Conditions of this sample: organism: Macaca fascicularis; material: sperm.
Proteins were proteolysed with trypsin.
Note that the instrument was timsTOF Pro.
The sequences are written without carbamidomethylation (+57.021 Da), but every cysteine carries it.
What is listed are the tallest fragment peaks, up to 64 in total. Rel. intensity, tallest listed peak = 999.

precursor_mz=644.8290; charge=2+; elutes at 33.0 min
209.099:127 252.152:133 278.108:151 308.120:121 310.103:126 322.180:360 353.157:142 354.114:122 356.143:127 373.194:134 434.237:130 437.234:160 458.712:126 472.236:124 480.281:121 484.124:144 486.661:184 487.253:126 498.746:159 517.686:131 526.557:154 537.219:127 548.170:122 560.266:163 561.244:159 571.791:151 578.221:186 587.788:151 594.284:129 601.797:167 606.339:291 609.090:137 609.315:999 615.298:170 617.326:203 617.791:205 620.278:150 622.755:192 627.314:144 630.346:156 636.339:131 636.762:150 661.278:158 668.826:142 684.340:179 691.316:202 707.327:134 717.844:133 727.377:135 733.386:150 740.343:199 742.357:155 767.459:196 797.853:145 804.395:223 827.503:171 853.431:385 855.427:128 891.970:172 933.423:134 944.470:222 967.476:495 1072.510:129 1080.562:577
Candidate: AHLNLGPYEFK
Confidence: firm
Modified residues: none
Elemental formula: C61H89N15O16
Monoisotopic mass: 1287.6612 Da
Explained intensity: 30%
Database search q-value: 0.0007
Observed mass: 1287.643 Da
Identified fragments:
209.099,b2
322.180,b3
571.791,b10^2
606.339,b6
609.315,y10^2
740.343,y6
853.431,y7
967.476,y8
1080.562,y9